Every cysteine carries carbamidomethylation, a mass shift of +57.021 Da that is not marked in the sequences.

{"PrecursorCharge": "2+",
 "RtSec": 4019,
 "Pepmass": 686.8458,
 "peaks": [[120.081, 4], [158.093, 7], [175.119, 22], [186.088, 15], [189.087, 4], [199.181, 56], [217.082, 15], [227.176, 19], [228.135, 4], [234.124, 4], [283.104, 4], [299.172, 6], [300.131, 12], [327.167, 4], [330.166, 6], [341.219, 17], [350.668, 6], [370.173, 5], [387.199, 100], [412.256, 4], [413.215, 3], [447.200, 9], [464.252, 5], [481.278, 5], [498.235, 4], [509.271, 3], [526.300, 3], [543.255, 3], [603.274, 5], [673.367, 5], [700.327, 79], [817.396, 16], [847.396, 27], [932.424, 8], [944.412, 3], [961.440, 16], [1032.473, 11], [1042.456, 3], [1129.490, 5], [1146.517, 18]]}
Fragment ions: y1 at 175.119; y3 at 387.199; y5 at 603.274; y6 at 700.327; y6^2+ at 350.668; y7 at 847.396; y8 at 961.440; y9 at 1032.473; y10 at 1146.517; b2 at 227.176; b3 at 341.219; b4 at 412.256; b5 at 526.300; b6 at 673.367; y1-17 at 158.093; y3-17 at 370.173; y8-17 at 944.412; y10-17 at 1129.490; b5-17 at 509.271; a2 at 199.181; internal NA at 186.088; internal TD-28 at 189.087; internal TD at 217.082; internal IN at 228.135; internal INA at 299.172; internal NAN at 300.131; internal INAN at 413.215; internal NANF at 447.200; imm(F) at 120.081
Ranked matches: {"LINANFPTDPDR": 0.99}
PTMs: none
Chemical formula: C60H93N17O20
Theoretical neutral mass: 1371.6783 Da
Mass error: -0.9 ppm
Matched intensity: 88%
Bond coverage: 8 of 11
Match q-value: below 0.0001
Source protein: S-formylglutathione hydrolase (esd, A0A8P4K8E5)
Species: Dicentrarchus labrax
Residues whose order the peaks leave open: T8-D9, P10-D11

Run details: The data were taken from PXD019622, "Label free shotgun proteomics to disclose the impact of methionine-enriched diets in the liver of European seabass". Sample origin: Dicentrarchus labrax. The protease used was trypsin. Which instrument? Q Exactive.